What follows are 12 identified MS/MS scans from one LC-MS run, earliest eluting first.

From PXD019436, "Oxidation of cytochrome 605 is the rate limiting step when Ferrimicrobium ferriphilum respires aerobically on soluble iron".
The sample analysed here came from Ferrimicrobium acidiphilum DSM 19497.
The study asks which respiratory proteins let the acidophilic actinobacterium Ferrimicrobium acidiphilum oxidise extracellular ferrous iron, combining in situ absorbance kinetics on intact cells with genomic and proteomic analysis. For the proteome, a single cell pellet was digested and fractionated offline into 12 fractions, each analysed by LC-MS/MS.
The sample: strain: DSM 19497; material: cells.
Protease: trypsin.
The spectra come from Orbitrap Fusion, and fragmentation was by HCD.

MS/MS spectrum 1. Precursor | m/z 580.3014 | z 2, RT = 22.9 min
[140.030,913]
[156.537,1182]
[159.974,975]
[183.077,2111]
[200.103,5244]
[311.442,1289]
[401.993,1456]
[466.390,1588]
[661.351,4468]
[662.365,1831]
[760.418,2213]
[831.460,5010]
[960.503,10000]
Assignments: y6+ = 661.351; y7+ = 760.418; y8+ = 831.460; y9+ = 960.503; b2+ = 200.103; b2-NH3+ = 183.077
Possible sequences:
- AQEAVSQLADK: fairly confident
Mods: none; Error: +0.2 ppm; Share of listed intensity explained: 76%; Protein: Chaperonin GroEL (groL2, A0A0D8FWT3); Precursor neutral mass: 1158.588 Da

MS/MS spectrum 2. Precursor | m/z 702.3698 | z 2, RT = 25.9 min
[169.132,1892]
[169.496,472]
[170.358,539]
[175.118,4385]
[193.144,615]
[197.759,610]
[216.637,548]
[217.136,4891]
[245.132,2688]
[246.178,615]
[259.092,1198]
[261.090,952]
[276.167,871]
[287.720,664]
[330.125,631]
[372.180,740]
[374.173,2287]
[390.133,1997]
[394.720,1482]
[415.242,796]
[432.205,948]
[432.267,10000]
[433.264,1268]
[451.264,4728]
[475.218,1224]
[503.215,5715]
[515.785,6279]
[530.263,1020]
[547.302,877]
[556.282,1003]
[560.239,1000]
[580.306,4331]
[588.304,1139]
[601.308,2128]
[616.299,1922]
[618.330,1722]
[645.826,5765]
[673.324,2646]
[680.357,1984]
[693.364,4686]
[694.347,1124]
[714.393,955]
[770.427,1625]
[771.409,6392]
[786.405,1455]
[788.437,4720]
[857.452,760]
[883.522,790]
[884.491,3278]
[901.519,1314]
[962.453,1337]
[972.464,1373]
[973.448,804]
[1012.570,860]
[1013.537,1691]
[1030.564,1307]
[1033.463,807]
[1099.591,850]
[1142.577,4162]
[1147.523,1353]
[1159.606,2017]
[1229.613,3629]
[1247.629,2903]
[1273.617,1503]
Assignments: y1+ = 175.118; y3+ = 432.267; y5+ = 618.330; y7+ = 788.437; y7++ = 394.720; y8+ = 901.519; y8++ = 451.264; y9+ = 1030.564; y9++ = 515.785; y10+ = 1159.606; y10++ = 580.306; y11++ = 645.826; b2+ = 245.132; b3+ = 374.173; b4+ = 503.215; b5+ = 616.299; b6+ = 673.324; b7+ = 786.405; b9+ = 972.464; b11+ = 1229.613; y3-NH3+ = 415.242; y4-NH3+ = 530.263; y5-NH3+ = 601.308; y6-NH3+ = 714.393; y7-H2O+ = 770.427; y7-NH3+ = 771.409; y8-NH3+ = 884.491; y9-NH3+ = 1013.537; y10-NH3+ = 1142.577; y11-NH3+ = 1273.617; a2+ = 217.136; a4+ = 475.218; a5+ = 588.304; precursor-H2O++ = 693.364; int EE = 259.092; int ME = 261.090; int MEE = 390.133
Possible sequences:
- IMEEIGIADTRR: confident
Mods: none; Error: +0.9 ppm; Share of listed intensity explained: 80%; Protein: Integration host factor-like helix-two turn-helix domain-containing protein (FEAC_19520, A0A0D8FVS0); Precursor neutral mass: 1402.725 Da

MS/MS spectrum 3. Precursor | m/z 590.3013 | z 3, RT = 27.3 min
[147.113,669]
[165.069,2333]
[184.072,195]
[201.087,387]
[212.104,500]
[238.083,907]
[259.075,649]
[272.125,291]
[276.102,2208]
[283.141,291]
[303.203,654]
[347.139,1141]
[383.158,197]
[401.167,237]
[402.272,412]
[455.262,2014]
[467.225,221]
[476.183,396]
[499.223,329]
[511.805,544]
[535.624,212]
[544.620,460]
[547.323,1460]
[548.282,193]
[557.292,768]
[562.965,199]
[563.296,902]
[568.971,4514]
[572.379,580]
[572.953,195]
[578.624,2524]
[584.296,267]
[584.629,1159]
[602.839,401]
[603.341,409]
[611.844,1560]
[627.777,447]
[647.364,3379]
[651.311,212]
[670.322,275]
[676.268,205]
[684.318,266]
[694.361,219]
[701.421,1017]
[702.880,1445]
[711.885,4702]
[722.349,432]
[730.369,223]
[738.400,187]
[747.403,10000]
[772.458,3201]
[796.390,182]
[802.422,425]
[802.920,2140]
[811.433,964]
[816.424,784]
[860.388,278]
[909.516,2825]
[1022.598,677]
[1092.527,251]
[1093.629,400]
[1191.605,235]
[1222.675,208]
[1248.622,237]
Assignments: y1+ = 147.113; y3+ = 303.203; y4+ = 402.272; y6+ = 572.379; y7+ = 701.421; y8+ = 772.458; y9+ = 909.516; y9++ = 455.262; y10+ = 1022.598; y10++ = 511.805; y11+ = 1093.629; y11++ = 547.323; y12+ = 1222.675; y12++ = 611.844; y13++ = 647.364; y14++ = 711.885; y15++ = 747.403; y16++ = 811.433; b2+ = 276.102; b3+ = 347.139; b4+ = 476.183; b6+ = 676.268; b8+ = 860.388; b9++ = 499.223; b12++ = 627.777; b13++ = 684.318; y12-H2O++ = 602.839; y14-H2O++ = 702.880; y15-H2O++ = 738.400; y16-H2O++ = 802.422; y16-NH3++ = 802.920; b2-CH4SO+ = 212.104; b2-NH3+ = 259.075; b3-CH4SO+ = 283.141; b8-CH4SO+ = 796.390; precursor-CH4SO+++ = 568.971; precursor-H2O+++ = 584.296; precursor-NH3+++ = 584.629; int AE = 201.087; int AEA = 272.125; int AEAE = 401.167; y12-H2O++ 13C = 603.341
Possible sequences:
- M[+15.9949]QAEAEALHAEGIVGVK: confident
Mods: oxidation on M1; Error: -0.3 ppm; Share of listed intensity explained: 82%; Protein: Heavy metal-binding domain-containing protein (FEAC_28580, A0A0D8FQK1); Precursor neutral mass: 1767.882 Da

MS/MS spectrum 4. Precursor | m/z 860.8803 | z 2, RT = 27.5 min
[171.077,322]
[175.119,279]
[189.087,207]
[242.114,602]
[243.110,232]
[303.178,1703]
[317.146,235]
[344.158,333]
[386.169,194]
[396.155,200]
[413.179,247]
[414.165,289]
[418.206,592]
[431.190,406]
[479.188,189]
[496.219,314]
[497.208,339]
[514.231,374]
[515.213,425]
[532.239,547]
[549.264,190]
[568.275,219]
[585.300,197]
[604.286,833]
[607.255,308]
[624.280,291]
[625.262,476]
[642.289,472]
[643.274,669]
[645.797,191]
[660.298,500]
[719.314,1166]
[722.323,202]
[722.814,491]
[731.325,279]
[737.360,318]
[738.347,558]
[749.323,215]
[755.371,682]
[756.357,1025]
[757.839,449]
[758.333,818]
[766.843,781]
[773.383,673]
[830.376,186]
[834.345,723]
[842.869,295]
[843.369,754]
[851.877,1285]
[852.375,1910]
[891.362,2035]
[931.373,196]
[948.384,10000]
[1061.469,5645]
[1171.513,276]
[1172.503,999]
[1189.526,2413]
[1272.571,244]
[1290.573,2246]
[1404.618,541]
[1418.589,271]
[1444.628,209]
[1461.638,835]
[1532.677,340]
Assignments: y1+ = 175.119; y2+ = 303.178; y3+ = 418.206; y4+ = 604.286; y5+ = 719.314; y6+ = 834.345; y7+ = 891.362; y8+ = 948.384; y9+ = 1061.469; y10+ = 1189.526; y11+ = 1290.573; y11++ = 645.797; y12+ = 1404.618; y13+ = 1461.638; y13++ = 731.325; y14+ = 1532.677; y14++ = 766.843; b2+ = 189.087; b4+ = 317.146; b5+ = 431.190; b6+ = 532.239; b7+ = 660.298; b8+ = 773.383; b14+ = 1418.589; y10-H2O+ = 1171.513; y10-NH3+ = 1172.503; y11-H2O+ = 1272.571; y13-H2O++ = 722.323; y13-NH3++ = 722.814; y14-H2O++ = 757.839; y14-NH3++ = 758.333; b2-H2O+ = 171.077; b3-H2O+ = 242.114; b5-H2O+ = 413.179; b5-NH3+ = 414.165; b6-H2O+ = 514.231; b6-NH3+ = 515.213; b7-H2O+ = 642.289; b7-NH3+ = 643.274; b8-H2O+ = 755.371; b8-NH3+ = 756.357; precursor-H2O++ = 851.877; precursor-NH3++ = 852.375; int AGN = 243.110; int NTQ = 344.158
Possible sequences:
- STAGNTQLGGDDWDQR: confident
Mods: none; Error: +0.7 ppm; Share of listed intensity explained: 89%; Protein: Chaperone protein DnaK (dnaK, A0A0D8FY77); Precursor neutral mass: 1719.746 Da

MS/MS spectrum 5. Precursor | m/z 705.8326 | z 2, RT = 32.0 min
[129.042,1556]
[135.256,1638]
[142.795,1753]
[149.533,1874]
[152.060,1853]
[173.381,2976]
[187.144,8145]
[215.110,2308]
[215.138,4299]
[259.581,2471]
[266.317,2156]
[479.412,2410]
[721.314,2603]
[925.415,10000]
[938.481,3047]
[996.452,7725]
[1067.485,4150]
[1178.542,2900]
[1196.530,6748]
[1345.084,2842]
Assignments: y7+ = 721.314; y9+ = 925.415; y10+ = 996.452; y11+ = 1067.485; y12+ = 1196.530; b2+ = 215.138; a2+ = 187.144
Possible sequences:
- TLEAAGFDMGVDGK: fairly confident
Mods: none; Error: +0.7 ppm; Share of listed intensity explained: 59%; Protein: Vitamin B12-dependent ribonucleotide reductase (nrdJ, A0A0D8FYV7); Precursor neutral mass: 1409.651 Da

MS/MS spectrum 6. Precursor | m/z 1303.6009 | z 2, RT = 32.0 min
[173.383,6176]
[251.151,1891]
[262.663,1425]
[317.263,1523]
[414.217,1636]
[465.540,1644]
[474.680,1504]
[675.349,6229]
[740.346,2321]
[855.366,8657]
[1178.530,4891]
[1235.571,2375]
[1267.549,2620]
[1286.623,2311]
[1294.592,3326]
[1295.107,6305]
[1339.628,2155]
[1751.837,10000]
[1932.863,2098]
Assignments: y7+ = 675.349; y11+ = 1267.549; y16+ = 1751.837; y20++ = 1178.530; b2+ = 251.151; b3+ = 414.217; b5+ = 740.346; b6+ = 855.366; b11+ = 1339.628; precursor-H2O++ = 1294.592; precursor-NH3++ = 1295.107
Possible sequences:
- HLYYYDPTTGKWQYDGTGDLGR: fairly confident
Mods: none; Error: -0.0 ppm; Share of listed intensity explained: 72%; Protein: Putative transcriptional regulator YvhJ (yvhJ, A0A0D8FXJ1); Precursor neutral mass: 2605.187 Da

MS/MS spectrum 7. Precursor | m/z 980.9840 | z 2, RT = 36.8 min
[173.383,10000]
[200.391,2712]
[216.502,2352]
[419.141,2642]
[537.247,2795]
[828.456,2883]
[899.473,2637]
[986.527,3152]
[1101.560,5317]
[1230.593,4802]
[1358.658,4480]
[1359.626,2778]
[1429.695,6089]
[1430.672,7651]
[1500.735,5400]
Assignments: y8+ = 828.456; y10+ = 986.527; y11+ = 1101.560; y12+ = 1230.593; y13+ = 1358.658; y14+ = 1429.695; y15+ = 1500.735
Possible sequences:
- ALFEAAQEDSATGGPDLLR: fairly confident
Mods: none; Error: -0.2 ppm; Share of listed intensity explained: 49%; Protein: Proteasome subunit beta (prcB, A0A0D8FX72); Precursor neutral mass: 1959.953 Da

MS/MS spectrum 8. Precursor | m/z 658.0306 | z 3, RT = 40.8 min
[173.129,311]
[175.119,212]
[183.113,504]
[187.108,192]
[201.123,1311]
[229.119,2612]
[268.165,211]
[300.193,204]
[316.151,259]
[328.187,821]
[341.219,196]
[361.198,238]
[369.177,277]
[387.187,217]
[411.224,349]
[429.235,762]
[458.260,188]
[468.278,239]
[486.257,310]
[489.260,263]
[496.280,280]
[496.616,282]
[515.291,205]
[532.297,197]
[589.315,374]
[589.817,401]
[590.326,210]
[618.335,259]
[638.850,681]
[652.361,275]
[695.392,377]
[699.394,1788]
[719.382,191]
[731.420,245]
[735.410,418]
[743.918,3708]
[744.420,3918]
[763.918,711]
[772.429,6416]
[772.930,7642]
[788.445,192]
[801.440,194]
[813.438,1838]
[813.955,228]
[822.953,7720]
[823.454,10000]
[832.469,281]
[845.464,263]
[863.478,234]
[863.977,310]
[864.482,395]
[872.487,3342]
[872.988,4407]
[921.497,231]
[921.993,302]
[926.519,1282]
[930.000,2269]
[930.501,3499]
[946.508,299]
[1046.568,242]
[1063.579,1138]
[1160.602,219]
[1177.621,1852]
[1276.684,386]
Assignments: y1+ = 175.119; y2+ = 361.198; y3+ = 489.260; y5+ = 699.394; y6+ = 813.438; y7+ = 926.519; y8+ = 1063.579; y8++ = 532.297; y9+ = 1177.621; y9++ = 589.315; y10+ = 1276.684; y10++ = 638.850; y11++ = 695.392; y12++ = 743.918; y13++ = 772.429; y14++ = 822.953; y15++ = 872.487; y16++ = 930.000; b2+ = 229.119; b3+ = 328.187; b4+ = 429.235; b5+ = 486.257; b10+ = 1046.568; y9-NH3+ = 1160.602; y12-NH3++ = 735.410; y13-NH3++ = 763.918; y14-H2O++ = 813.955; y15-H2O++ = 863.478; y15-NH3++ = 863.977; b4-H2O+ = 411.224; a2+ = 201.123; a3+ = 300.193; a5+ = 458.260; precursor-NH3+++ = 652.361; int GPL = 268.165; int DVT = 316.151; y9++ 13C = 589.817; y12++ 13C = 744.420; y13++ 13C = 772.930; y14++ 13C = 823.454; y15-NH3++ 13C = 864.482; y15++ 13C = 872.988; y16++ 13C = 930.501
Possible sequences:
- LDVTGPLVNHLNPLQWR: confident
Mods: none; Error: +0.5 ppm; Share of listed intensity explained: 93%; Protein: Bacterial membrane protein YfhO (FEAC_03120, A0A0D8FXK0); Precursor neutral mass: 1971.070 Da

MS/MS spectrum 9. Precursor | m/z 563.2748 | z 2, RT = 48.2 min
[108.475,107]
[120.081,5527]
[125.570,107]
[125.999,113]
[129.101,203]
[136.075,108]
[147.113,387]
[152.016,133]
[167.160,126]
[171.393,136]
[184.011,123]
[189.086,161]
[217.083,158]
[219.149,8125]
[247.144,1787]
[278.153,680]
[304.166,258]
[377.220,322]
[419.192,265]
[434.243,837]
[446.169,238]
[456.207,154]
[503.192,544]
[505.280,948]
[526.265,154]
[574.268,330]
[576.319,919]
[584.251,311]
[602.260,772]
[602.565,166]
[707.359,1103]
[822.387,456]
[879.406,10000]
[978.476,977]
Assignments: y1+ = 147.113; y2+ = 278.153; y3+ = 377.220; y4+ = 434.243; y5+ = 505.280; y6+ = 576.319; y7+ = 707.359; y8+ = 822.387; y9+ = 879.406; y10+ = 978.476; b2+ = 247.144; b3+ = 304.166; b4+ = 419.192; y1-H2O+ = 129.101; a2+ = 219.149; immonium F = 120.081
Possible sequences:
- FVGDMAAGVMK: confident
Mods: none; Error: -0.7 ppm; Share of listed intensity explained: 89%; Protein: Uncharacterized protein (FEAC_02510, A0A0D8FY44); Precursor neutral mass: 1124.535 Da

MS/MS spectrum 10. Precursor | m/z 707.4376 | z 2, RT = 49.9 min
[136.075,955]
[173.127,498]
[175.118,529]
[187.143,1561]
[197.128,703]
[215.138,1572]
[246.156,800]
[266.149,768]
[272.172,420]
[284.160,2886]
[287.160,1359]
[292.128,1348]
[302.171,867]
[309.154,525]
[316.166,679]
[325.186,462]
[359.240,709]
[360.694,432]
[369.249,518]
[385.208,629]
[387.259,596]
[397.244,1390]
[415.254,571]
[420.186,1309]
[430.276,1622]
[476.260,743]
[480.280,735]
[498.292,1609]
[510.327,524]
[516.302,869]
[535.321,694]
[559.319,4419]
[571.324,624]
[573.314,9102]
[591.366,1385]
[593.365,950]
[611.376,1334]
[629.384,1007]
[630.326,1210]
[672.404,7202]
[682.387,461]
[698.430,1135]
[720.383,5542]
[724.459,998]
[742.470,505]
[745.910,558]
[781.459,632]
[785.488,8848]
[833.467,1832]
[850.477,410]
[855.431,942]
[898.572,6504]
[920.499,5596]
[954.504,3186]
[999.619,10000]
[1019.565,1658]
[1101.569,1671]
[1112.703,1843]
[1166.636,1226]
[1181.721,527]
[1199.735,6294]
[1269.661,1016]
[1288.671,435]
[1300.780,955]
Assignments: y1+ = 175.118; y2+ = 246.156; y3+ = 359.240; y4+ = 430.276; y5+ = 559.319; y6+ = 672.404; y7+ = 785.488; y8+ = 898.572; y9+ = 999.619; y10+ = 1112.703; y11+ = 1199.735; y12+ = 1300.780; b2+ = 215.138; b3+ = 302.171; b4+ = 415.254; b5+ = 516.302; b6+ = 629.384; b7+ = 742.470; y11-H2O+ = 1181.721; y11-H2O++ = 591.366; b2-H2O+ = 197.128; b3-H2O+ = 284.160; b4-H2O+ = 397.244; b5-H2O+ = 498.292; b6-H2O+ = 611.376; b7-H2O+ = 724.459; a2+ = 187.143; a4+ = 387.259; precursor-H2O++ = 698.430; int EALA = 385.208
Possible sequences:
- LTSLTLLLEALAR: confident
Mods: none; Error: +0.3 ppm; Share of listed intensity explained: 59%; Protein: DUF262 domain-containing protein (FEAC_28740, A0A0D8FQI6); Precursor neutral mass: 1412.861 Da
Likely also present: AGYQPLPAGVFVSLFPGFPR/3 at m/z 707.38, with y2+ = 272.172; b3+ = 292.128; b4+ = 420.186; y4+ = 476.260; y5+ = 573.314; b6+ = 630.326; y6+ = 720.383; y7+ = 833.467; b9+ = 855.431; y8+ = 920.499; b10+ = 954.504; y9+ = 1019.565; b11+ = 1101.569; y10+ = 1166.636

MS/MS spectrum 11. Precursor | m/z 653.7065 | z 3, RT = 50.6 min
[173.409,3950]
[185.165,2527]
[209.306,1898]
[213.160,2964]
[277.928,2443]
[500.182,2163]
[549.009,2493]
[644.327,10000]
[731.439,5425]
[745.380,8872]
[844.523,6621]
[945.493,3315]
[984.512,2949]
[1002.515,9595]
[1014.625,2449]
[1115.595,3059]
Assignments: y6+ = 644.327; y7+ = 745.380; y9+ = 945.493; y10+ = 1002.515; y11+ = 1115.595; b2+ = 213.160; b6+ = 731.439; b7+ = 844.523; b9+ = 1014.625; y10-H2O+ = 984.512; a2+ = 185.165
Possible sequences:
- LVLEYILLGSLTPDGLDK: fairly confident
Mods: none; Error: +0.0 ppm; Share of listed intensity explained: 82%; Protein: NAD-specific glutamate dehydrogenase (gdhB, A0A0D8FYP6); Precursor neutral mass: 1958.098 Da

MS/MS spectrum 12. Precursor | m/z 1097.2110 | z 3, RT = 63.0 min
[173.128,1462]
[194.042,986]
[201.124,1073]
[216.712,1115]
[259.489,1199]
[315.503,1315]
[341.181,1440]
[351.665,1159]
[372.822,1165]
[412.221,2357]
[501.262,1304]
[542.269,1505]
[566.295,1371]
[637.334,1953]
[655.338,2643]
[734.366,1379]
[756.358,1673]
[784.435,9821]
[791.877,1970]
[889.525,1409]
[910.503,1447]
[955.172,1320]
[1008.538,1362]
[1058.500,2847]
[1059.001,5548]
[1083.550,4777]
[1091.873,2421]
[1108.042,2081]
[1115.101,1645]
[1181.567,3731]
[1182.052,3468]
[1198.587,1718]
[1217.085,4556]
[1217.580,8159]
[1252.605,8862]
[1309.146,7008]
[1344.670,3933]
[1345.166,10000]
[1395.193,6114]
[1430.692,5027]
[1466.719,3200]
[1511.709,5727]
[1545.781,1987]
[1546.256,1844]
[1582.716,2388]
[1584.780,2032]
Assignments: y7+ = 784.435; y10+ = 1083.550; y10++ = 542.269; y11+ = 1198.587; y14+ = 1511.709; y14++ = 756.358; y15++ = 791.877; y20++ = 1058.500; y21++ = 1108.042; y22++ = 1181.567; y23++ = 1217.085; y24++ = 1252.605; y25++ = 1309.146; y26++ = 1344.670; y27++ = 1395.193; y28++ = 1430.692; b2+ = 201.124; b6+ = 501.262; b4-H2O+ = 341.181; b5-H2O+ = 412.221; b8-H2O+ = 655.338; b11-H2O+ = 910.503; a2+ = 173.128; y20++ 13C = 1059.001; y23++ 13C = 1217.580; y26++ 13C = 1345.166
Possible sequences:
- SLSAAATAIAAFVGFTEVAPTDDPSDPEGTKPR: fairly confident
Mods: none; Error: -1.2 ppm; Share of listed intensity explained: 75%; Protein: Phage tail sheath protein (FEAC_28460, A0A0D8FR14); Precursor neutral mass: 3288.611 Da